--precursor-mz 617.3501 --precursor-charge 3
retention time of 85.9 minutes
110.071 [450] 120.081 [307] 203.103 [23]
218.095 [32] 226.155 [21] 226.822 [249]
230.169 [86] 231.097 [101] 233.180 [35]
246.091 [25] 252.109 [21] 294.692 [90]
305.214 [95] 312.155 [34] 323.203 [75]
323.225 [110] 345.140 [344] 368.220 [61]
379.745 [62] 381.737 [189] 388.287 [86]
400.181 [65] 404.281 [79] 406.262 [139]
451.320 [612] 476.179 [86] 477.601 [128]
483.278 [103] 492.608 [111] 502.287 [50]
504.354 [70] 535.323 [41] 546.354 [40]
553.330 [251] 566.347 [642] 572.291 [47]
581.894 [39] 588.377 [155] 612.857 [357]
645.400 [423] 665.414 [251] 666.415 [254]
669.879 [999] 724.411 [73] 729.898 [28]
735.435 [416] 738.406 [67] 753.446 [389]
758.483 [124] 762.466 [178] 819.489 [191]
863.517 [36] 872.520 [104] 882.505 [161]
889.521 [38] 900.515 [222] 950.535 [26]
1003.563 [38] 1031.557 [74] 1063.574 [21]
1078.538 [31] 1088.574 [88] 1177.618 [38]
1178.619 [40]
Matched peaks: 451.320 y1 +K(+304.21) | 566.347 y2 +D | 665.414 y3 +V | 762.466 y4 +P | 381.737 y4^2 | 819.489 y5 +G | 950.535 y6 +M | 406.262 b1 +(+304.21)-T | 553.330 b2 +F | 666.415 b3 +I | 753.446 b4 +S | 900.515 b5 +F | 1031.557 b6 +M | 1088.574 b7 +G | 535.323 b2-18 | 735.435 b4-18 | 882.505 b5-18 | 872.520 a5 | 1003.563 a6 | 312.155 int(PVD) | 120.081 immonium F | 305.214 tag ion
Candidate: (+304.21)-TFISFMGPVDK(+304.21) (99%)
Calculated mass: 1849.0305 Da
Mass error: -1.1 ppm
Backbone bonds with an ion: 10 of 10
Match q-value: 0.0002
From protein: Leucine--tRNA ligase (leuS, Q6MQU3)
Protein positions: 594-604
Neutral mass: 1849.028 Da

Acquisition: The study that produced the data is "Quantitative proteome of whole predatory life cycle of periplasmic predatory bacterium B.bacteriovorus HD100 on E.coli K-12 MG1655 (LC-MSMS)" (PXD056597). The sample comes from Bdellovibrio bacteriovorus HD100. Recorded for this sample: strain: HD100 and K-12 MG1655; material: cell pellet; genotype: wild type; medium: Ca/HEPES buffer. The protease here was trypsin. Recorded on Orbitrap Fusion Lumos.